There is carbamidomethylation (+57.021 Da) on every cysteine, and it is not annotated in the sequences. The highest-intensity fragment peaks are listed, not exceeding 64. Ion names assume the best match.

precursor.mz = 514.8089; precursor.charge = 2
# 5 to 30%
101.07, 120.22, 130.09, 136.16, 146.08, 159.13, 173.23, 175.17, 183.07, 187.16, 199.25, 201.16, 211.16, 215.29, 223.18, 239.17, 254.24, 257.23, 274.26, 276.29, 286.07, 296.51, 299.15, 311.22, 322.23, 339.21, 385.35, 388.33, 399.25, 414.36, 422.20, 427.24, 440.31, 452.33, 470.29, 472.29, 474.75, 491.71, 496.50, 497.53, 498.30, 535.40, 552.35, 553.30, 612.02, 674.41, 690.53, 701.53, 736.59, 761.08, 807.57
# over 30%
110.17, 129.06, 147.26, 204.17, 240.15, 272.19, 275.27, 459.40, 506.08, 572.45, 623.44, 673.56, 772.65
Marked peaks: 147.26: y_1 | 204.17: y_2 | 275.27: y_3 | 388.33: y_4 | 459.40: y_5 | 572.45: y_6 | 673.56: y_7 | 772.65: y_8 | 257.23: b_2 | 187.16: y_2-NH3 | 239.17: b_2-H2O | 240.15: b_2-NH3 | 339.21: b_3-NH3 | 440.31: b_4-NH3 | 552.35: b_5-H2O | 623.44: b_6-H2O | 736.59: b_7-H2O | 807.57: b_8-H2O | 101.07: a_1 | 506.08: p-H2O^2 | 674.41: y_7 13C
Proposed peptides:
  QQVTIAIAGK: 0.99
Elemental formula: C45H81N13O14
Theoretical neutral mass: 1027.6026 Da
Precursor error: +0.6 ppm
Bond coverage: 8 of 9
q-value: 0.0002
Observed mass: 1027.603 Da
Residues the ladder does not order: none

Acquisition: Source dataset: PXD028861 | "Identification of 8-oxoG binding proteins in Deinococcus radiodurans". This one is from Deinococcus radiodurans R1 = ATCC 13939 = DSM 20539. Conditions of this sample: strain: R1 (ATCC 13939); material: whole-cell lysate; genotype: wild type; treatment: 8-oxoG-modified RNA bait; medium: TGY; time: harvested at OD600 0.8; extract: RNA affinity pull-down eluate. Proteins were proteolysed with trypsin. Note that fragmentation was by HCD. The fragment scans are low resolution (about ±0.5 m/z).